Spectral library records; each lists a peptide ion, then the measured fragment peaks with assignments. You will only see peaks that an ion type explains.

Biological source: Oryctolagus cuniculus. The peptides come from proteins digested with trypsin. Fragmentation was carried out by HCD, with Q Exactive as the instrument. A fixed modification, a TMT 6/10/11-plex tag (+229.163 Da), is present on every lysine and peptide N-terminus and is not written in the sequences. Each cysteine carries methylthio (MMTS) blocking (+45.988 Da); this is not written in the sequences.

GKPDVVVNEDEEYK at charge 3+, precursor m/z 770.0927
136.075 44 = Y immonium
213.086 48 = int(PD)
230.170 424 = intact tag
244.092 48 = int(NE)
376.275 192 = y1
428.768 999 = b4 2+
478.300 293 = b5 2+
527.836 383 = b6 2+
539.339 154 = y2
577.369 118 = b7 2+
634.392 127 = b8 2+
644.448 73 = b2
668.380 128 = y3
756.425 87 = b10 2+
797.422 109 = y4
856.525 87 = b4
912.447 74 = y5
1041.492 48 = y6
1054.670 68 = b6
1155.531 125 = y7
1254.594 60 = y8
Match probability: 0.99

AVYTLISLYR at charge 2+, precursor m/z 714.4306
136.075 460 = Y immonium
175.119 985 = y1
201.124 218 = int(IS)
230.170 999 = intact tag
273.212 432 = a1
301.207 578 = b1
321.155 256 = y2-NH3
338.181 187 = y2
400.276 377 = b2
521.268 217 = y4-NH3
563.339 393 = b3
664.385 543 = b4
777.468 383 = b5
Match probability: 0.99

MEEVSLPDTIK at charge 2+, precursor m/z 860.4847
230.170 999 = intact tag
376.275 411 = y1
490.251 213 = b2
590.405 335 = y3
619.296 403 = b3
718.366 302 = b4
787.381 144 = b5-H2O
802.485 475 = y5
805.393 381 = b5
918.475 232 = b6
Match probability: 0.99

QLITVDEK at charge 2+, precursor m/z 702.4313
230.170 999 = intact tag
358.229 467 = b1
376.274 270 = y1
471.313 376 = b2
505.318 232 = y2
584.396 188 = b3
899.536 149 = b6
933.542 127 = y6
1046.633 139 = y7
Match probability: 0.98